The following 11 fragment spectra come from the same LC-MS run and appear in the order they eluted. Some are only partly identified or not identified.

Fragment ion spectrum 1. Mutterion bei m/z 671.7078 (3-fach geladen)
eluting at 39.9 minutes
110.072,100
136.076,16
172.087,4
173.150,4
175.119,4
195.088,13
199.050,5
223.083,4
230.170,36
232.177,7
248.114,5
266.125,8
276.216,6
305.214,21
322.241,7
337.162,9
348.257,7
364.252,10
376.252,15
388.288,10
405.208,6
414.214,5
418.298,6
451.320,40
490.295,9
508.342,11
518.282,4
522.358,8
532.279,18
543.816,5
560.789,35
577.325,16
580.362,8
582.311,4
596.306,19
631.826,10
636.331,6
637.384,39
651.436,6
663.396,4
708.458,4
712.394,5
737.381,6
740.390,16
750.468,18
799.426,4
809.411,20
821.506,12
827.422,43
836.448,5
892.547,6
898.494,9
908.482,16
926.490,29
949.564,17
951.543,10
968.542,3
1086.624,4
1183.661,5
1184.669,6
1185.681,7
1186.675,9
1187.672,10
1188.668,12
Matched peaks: y1 +K[+304.2071] = 451.320, y2 +E = 580.362, y3 +G = 637.384, y4 +L = 750.468, y5 +A = 821.506, y6 +A = 892.547, y7 +G = 949.564, y8 +H = 1086.624, y8^2 = 543.816, y9 +V = 1185.681, b1 +[+304.2071]-A = 376.252, b2 +N = 490.295, b3 +S = 577.325, b4 +Y = 740.390, b5 +S = 827.422, b6 +V = 926.490, b7^2 +H = 532.279, b8^2 +G = 560.789, b9^2 +A = 596.306, b10^2 +A = 631.826, b5-H2O = 809.411, b6-H2O = 908.482, a1 = 348.257, a4 = 712.394, a5 = 799.426, a6 = 898.494, HG internal = 195.088, HGA internal = 266.125, HGAA internal = 337.162, immonium H = 110.072, immonium Y = 136.076, cleaved tag = 305.214, y9 isotope = 1186.675, y9 2nd isotope = 1187.672, y9 3rd isotope = 1188.668
Shortlist:
  [+304.2071]-ANSYSVHGAALGEK[+304.2071] isolated at M+1	high, 99%
Mods: a TMTpro tag on the N-terminus and a TMTpro tag on K14 | Formula: C76[13C]14H144N20[15N]4O27

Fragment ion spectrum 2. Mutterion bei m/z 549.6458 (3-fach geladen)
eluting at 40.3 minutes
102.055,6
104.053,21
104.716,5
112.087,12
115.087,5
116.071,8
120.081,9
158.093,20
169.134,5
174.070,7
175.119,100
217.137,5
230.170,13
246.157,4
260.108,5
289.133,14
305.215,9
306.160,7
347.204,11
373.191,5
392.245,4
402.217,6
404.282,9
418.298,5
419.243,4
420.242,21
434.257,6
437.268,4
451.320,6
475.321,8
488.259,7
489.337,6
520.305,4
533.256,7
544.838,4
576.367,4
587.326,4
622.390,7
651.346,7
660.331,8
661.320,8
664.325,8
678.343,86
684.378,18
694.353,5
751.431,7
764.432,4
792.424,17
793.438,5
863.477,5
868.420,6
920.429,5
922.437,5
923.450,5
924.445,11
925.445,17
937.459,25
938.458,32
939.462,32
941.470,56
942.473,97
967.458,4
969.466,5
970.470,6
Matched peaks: y1 +R = 175.119, y4 +GQQ = 488.259, y5 +V = 587.326, y6 +P = 684.378, b1 +[+304.2071]-I = 418.298, b2 +A = 489.337, b3 +S = 576.367, b6 +ETG = 863.477, y1-NH3 = 158.093, immonium E = 102.055, immonium R-NH3 = 112.087, cleaved tag = 305.215
Shortlist:
  [+304.2071]-IASETGVPVGQQR isolated at M+1	high, 99%
Mods: a TMTpro tag on the N-terminus | Formula: C64[13C]7H121N19[15N]2O23

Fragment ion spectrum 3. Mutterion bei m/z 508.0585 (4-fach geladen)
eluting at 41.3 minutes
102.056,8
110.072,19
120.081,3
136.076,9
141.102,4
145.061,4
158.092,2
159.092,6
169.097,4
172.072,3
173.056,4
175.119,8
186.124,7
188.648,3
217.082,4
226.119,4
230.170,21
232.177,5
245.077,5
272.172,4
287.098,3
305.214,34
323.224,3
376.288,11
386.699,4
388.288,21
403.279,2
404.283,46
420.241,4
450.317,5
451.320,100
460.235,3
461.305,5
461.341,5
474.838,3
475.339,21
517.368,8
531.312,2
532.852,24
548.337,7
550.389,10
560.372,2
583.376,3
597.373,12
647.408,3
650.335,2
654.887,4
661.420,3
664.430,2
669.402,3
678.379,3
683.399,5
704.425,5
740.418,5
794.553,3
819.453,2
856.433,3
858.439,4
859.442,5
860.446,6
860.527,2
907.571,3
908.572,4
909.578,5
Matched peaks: y1 +K[+304.2071] = 451.320, y2 +V = 550.389, y3 +N = 664.430, b1 +[+304.2071]-V = 404.283, b2 +I = 517.368, b3^2 +K[+304.2071] = 475.339, b4^2 +D = 532.852, b5^2 +E = 597.373, b6^2 +N[+0.9840] = 654.887, b7^2 +G = 683.399, b8^2 +N = 740.418, y3-NH3 = 647.408, y4-NH3 = 704.425, y5-NH3 = 819.453, a1 = 376.288, N[+0.9840]G-CO internal = 145.061, GN internal = 172.072, N[+0.9840]G internal = 173.056, DE-CO internal = 217.082, DE internal = 245.077, N[+0.9840]GN internal = 287.098, K[+304.2071]D internal = 548.337, IK[+304.2071]D internal = 661.420, immonium E = 102.056, cleaved tag = 305.214
Shortlist:
  [+304.2071]-VIK[+304.2071]DEN[+0.9840]GNVK[+304.2071]	high, 98%
Mods: a TMTpro tag on the N-terminus, a TMTpro tag on K3, deamidation on N6 and a TMTpro tag on K10 | Formula: C71[13C]21H156N16[15N]6O27

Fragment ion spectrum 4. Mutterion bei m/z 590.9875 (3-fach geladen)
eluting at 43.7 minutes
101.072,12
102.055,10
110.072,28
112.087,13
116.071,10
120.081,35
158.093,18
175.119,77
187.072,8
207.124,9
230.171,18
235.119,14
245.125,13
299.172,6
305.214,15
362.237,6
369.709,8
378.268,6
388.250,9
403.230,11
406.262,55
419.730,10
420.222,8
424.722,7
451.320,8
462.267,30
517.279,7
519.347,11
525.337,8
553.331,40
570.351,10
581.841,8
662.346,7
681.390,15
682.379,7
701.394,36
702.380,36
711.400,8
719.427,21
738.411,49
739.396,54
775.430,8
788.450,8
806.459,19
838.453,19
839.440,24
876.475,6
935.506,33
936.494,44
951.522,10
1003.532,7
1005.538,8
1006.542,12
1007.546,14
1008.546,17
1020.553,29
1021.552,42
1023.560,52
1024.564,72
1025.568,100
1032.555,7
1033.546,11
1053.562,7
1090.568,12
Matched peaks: y1 +R = 175.119, y3 +VE = 403.230, y6 +GIQ[+0.9840] = 702.380, y7 +H = 839.440, y7^2 = 420.222, y8 +P = 936.494, y9 +P = 1033.546, y9^2 = 517.279, y10 +G = 1090.568, b1 +[+304.2071]-T = 406.262, b2 +F = 553.331, b3 +Q = 681.390, b4 +G = 738.411, y1-NH3 = 158.093, a1 = 378.268, a2 = 525.337, immonium Q = 101.072, immonium E = 102.055, immonium H = 110.072, immonium R-NH3 = 112.087, immonium F = 120.081, cleaved tag = 305.214
Shortlist:
  [+304.2071]-TFQGPPHGIQ[+0.9840]VER	fairly high, 85%
Mods: a TMTpro tag on the N-terminus and deamidation on Q10 | Formula: C73[13C]7H124N20[15N]2O23

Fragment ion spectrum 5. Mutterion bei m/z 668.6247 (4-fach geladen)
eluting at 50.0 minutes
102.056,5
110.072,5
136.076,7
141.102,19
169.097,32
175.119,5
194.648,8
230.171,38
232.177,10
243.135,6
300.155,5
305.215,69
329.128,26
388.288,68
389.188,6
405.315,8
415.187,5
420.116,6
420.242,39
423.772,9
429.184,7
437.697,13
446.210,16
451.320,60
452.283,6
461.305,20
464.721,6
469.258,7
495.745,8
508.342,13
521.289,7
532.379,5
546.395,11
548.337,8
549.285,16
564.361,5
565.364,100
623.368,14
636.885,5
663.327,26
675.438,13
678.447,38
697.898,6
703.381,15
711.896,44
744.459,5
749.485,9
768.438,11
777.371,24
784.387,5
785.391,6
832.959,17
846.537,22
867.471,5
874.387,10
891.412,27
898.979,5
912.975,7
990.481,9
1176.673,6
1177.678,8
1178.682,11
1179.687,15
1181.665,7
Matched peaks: y1 +K[+304.2071] = 451.320, y2 +N = 565.364, y3 +I = 678.447, y4 +A = 749.485, y5 +P = 846.537, y5^2 = 423.772, b1 +[+304.2071]-D = 420.242, b2 +E = 549.285, b3 +N = 663.327, b4 +N = 777.371, b5 +N = 891.412, b6 +V = 990.481, b7^2 +K[+304.2071] = 711.896, b8^2 +L = 768.438, b9^2 +E = 832.959, b10^2 +C[+57.0215] = 912.975, y2-NH3 = 548.337, b5-NH3 = 874.387, b7-NH3^2 = 703.381, a2 = 521.289, PA-CO internal = 141.102, PA internal = 169.097, LE internal = 243.135, C[+57.0215]PA internal = 329.128, VK[+304.2071] internal = 532.379, K[+304.2071]L internal = 546.395, K[+304.2071]LE internal = 675.438, immonium E = 102.056, cleaved tag = 305.215
Shortlist:
  [+304.2071]-DENNNVK[+304.2071]LEC[+57.0215]PAINK[+304.2071] isolated at M+1	high, 99%
Mods: a TMTpro tag on the N-terminus, a TMTpro tag on K7, carbamidomethylation on C10 and a TMTpro tag on K15 | Formula: C96[13C]21H195N25[15N]6O36S

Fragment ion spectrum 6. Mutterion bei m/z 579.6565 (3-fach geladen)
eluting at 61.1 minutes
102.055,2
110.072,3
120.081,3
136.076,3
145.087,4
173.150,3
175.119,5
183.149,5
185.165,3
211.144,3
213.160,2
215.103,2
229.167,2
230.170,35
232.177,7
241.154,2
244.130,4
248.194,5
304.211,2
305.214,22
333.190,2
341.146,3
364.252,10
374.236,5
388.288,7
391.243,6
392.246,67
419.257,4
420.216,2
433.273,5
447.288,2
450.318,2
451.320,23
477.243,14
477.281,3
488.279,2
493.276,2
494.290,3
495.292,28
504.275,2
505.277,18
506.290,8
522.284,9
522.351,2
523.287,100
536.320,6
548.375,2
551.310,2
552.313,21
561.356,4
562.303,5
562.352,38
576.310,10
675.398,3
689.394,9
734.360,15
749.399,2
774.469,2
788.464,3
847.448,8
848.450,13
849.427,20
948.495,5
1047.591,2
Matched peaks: y1 +R = 175.119, y4 +GST = 420.216, y5 +G = 477.243, y6 +V = 576.310, y7 +L = 689.394, y8 +V = 788.464, b1 +[+304.2071]-N = 419.257, b2 +S = 506.290, b5 +IDD = 849.427, b6 +V = 948.495, b2-H2O = 488.279, cleaved tag = 305.214
Shortlist:
  [+304.2071]-NSIDDVVLVGGSTR isolated at M+1	fairly high, 90%
Mods: a TMTpro tag on the N-terminus | Formula: C67[13C]7H127N19[15N]2O26 | Organism: Arabidopsis thaliana

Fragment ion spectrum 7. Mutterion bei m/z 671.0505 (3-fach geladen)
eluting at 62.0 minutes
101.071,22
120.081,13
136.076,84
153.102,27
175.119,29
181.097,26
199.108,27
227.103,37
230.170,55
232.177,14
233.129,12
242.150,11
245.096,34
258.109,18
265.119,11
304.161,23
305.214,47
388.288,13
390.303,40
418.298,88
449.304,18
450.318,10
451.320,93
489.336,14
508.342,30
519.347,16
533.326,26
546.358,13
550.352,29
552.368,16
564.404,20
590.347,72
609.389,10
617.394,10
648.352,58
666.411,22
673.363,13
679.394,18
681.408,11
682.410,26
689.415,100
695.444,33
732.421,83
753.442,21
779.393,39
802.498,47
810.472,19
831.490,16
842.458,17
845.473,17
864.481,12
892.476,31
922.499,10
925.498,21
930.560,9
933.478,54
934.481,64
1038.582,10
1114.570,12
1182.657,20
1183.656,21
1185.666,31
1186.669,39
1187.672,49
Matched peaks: y1 +K[+304.2071] = 451.320, y2 +G = 508.342, y3 +T = 609.389, y4 +G = 666.411, y5 +S = 753.442, b3 +[+304.2071]-GLD = 590.347, b4 +V = 689.415, b5 +I = 802.498, b6 +Q = 930.560, y6-H2O = 864.481, immonium Q = 101.071, cleaved tag = 305.214
Shortlist:
  [+304.2071]-GLDVIQQAQ[+0.9840]SGTGK[+304.2071]	very low, 35%
  [+304.2071]-GLDVIQQ[+0.9840]AQSGTGK[+304.2071]	very low, 35%
  [+304.2071]-GLDVIQQAQSGTGK[+304.2071] isolated at M+1	very low, 15%
The 1 Da shift has two readings: isotope or deamidation.

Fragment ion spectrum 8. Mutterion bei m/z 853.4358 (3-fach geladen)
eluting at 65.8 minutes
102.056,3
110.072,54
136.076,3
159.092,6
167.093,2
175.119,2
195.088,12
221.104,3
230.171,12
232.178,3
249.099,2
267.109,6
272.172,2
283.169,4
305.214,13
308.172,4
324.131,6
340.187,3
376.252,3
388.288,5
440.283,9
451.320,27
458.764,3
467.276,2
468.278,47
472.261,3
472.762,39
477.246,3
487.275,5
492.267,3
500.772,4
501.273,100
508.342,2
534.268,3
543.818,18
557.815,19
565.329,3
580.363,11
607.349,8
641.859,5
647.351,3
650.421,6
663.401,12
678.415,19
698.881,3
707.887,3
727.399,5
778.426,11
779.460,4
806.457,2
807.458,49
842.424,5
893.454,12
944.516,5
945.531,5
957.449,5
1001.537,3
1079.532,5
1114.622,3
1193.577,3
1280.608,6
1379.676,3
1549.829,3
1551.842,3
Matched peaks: y1 +K[+304.2071] = 451.320, y2 +E = 580.363, y3 +M[+15.9949] = 727.399, y4 +D = 842.424, y5 +D = 957.449, b1 +[+304.2071]-Y = 468.278, b2 +P = 565.329, b3 +I = 678.415, b4 +E = 807.458, b5 +H = 944.516, b5^2 = 472.762, b6 +G = 1001.537, b6^2 = 501.273, b7 +I = 1114.622, b7^2 = 557.815, b8^2 +V = 607.349, b10^2 +SN = 707.887, y3-CH4SO = 663.401, y4-CH4SO = 778.426, y5-CH4SO = 893.454, y6-CH4SO = 1079.532, y7-CH4SO = 1193.577, y8-CH4SO = 1280.608, y9-CH4SO = 1379.676, b6-H2O^2 = 492.267, b9-H2O^2 = 641.859, b10-H2O^2 = 698.881, a1 = 440.283, a3 = 650.421, a4 = 779.460, HG-CO internal = 167.093, HG internal = 195.088, EH-H2O internal = 249.099, EH internal = 267.109, HGI internal = 308.172, EHG internal = 324.131, PIE internal = 340.187, PIEH internal = 477.246, PIEHG internal = 534.268, PIEHGI internal = 647.351, immonium E = 102.056, immonium H = 110.072, immonium Y = 136.076, immonium W = 159.092, cleaved tag = 305.214
Shortlist:
  [+304.2071]-YPIEHGIVSNWDDM[+15.9949]EK[+304.2071] isolated at M+1	high, 99%
Mods: a TMTpro tag on the N-terminus, oxidation on M14 and a TMTpro tag on K16 | Formula: C102[13C]14H175N23[15N]4O35S

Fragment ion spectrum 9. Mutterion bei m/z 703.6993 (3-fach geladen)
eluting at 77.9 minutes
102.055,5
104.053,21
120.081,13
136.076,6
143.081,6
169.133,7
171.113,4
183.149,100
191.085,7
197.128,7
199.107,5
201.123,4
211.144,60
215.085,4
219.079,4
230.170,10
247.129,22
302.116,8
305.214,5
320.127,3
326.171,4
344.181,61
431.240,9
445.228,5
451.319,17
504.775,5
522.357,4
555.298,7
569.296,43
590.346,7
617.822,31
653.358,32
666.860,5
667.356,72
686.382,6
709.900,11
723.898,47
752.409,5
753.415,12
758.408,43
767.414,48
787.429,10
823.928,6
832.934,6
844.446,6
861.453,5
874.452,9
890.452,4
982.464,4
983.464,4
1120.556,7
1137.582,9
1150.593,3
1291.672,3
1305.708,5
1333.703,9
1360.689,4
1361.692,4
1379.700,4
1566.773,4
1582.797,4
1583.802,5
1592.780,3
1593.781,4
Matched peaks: y2 +LN[+0.9840] = 247.129, y3 +P = 344.181, y4 +T = 445.228, b3 +[+304.2071]-GID = 590.346, b5^2 +RD = 431.240, b6^2 +F = 504.775, b7 +E = 1137.582, b7^2 = 569.296, b8^2 +P = 617.822, b9 +V = 1333.703, b9^2 = 667.356, b10^2 +L = 723.898, b11^2 +S = 767.414, b12^2 +M = 832.934, y3-H2O = 326.171, b5-NH3 = 844.446, b7-NH3 = 1120.556, b11-H2O^2 = 758.408, b12-H2O^2 = 823.928, b13-H2O^2 = 874.452, a9 = 1305.708, PV-CO internal = 169.133, TP-CO internal = 171.113, PL-CO internal = 183.149, SM-CO internal = 191.085, PV internal = 197.128, TP internal = 199.107, LS internal = 201.123, PL internal = 211.144, SM internal = 219.079, SMT-H2O internal = 302.116, SMT internal = 320.127, immonium E = 102.055, immonium M = 104.053, immonium F = 120.081, cleaved tag = 305.214
Shortlist:
  [+304.2071]-GIDRDFEPVLSMTPLN[+0.9840]	high, 98%
Mods: a TMTpro tag on the N-terminus and deamidation on N16 | Formula: C87[13C]7H150N20[15N]2O30S | Organism: Arabidopsis thaliana

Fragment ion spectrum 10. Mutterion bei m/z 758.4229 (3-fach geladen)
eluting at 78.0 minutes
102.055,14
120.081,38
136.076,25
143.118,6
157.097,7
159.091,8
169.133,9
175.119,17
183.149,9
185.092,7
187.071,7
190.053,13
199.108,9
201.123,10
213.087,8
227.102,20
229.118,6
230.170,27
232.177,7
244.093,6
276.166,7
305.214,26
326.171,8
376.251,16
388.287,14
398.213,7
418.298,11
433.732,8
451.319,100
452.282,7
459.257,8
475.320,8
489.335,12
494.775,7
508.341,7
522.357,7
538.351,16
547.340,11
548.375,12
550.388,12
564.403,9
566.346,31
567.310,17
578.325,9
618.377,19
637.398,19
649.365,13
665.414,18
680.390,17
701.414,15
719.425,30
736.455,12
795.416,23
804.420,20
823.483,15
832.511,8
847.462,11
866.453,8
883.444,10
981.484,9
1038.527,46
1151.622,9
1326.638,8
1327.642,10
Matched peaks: y1 +K[+304.2071] = 451.319, y2 +D = 566.346, y3 +V = 665.414, y4 +A = 736.455, y5 +S = 823.483, y9^2 = 618.377, b1 +[+304.2071]-F = 452.282, b2 +D = 567.310, b3 +I = 680.390, b4 +D = 795.416, b5 +A = 866.453, b6 +N[+0.9840] = 981.484, y4-NH3 = 719.425, AN[+0.9840]G internal = 244.093, immonium F = 120.081, cleaved tag = 305.214
Shortlist:
  [+304.2071]-FDIDAN[+0.9840]GILSVSAVDK[+304.2071]	fairly high, 90%
Mods: a TMTpro tag on the N-terminus, deamidation on N6 and a TMTpro tag on K16 | Formula: C89[13C]14H167N19[15N]4O33

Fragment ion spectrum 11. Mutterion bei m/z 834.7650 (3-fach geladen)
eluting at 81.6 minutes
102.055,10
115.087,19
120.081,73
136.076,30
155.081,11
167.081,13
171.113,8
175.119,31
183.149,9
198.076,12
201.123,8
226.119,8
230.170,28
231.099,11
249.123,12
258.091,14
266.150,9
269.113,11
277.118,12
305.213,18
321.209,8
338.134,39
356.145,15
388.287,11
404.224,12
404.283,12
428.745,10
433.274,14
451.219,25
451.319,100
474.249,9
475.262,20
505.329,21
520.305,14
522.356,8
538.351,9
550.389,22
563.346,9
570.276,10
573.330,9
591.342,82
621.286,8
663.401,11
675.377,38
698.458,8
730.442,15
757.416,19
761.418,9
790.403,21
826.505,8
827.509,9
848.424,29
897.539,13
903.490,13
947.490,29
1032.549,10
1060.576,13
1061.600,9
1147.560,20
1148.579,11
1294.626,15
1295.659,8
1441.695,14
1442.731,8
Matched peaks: y1 +R = 175.119, y3 +TQ = 404.224, y4 +A = 475.262, y6 +SI = 675.377, y7 +D = 790.403, y8 +L = 903.490, y10 +DE = 1147.560, y11 +F = 1294.626, y12 +F = 1441.695, b1 +[+304.2071]-Q = 433.274, b2 +S = 520.305, b3 +A = 591.342, b5 +PC[+57.0215] = 848.424, b6 +V = 947.490, b7 +L = 1060.576, b3-H2O = 573.330, a3 = 563.346, SI internal = 201.123, PC[+57.0215] internal = 258.091, immonium E = 102.055, immonium F = 120.081, cleaved tag = 305.213
Shortlist:
  [+304.2071]-QSAPC[+57.0215]VLFFDELDSIATQR isolated at M+1	high, 99%
Mods: a TMTpro tag on the N-terminus and carbamidomethylation on C5 | Formula: C104[13C]7H174N26[15N]2O35S

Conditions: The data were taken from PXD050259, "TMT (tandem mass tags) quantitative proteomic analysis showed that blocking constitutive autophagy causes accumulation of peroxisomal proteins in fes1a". Sampled organism(s): Arabidopsis thaliana. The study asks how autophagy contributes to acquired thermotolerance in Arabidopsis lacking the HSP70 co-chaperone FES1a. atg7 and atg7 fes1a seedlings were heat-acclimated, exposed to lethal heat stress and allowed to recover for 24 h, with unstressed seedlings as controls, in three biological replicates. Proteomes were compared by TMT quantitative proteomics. Recorded for this sample: material: seedlings; medium: MS solid medium. Digest: trypsin. Fragmentation: HCD; instrument: Q Exactive HF.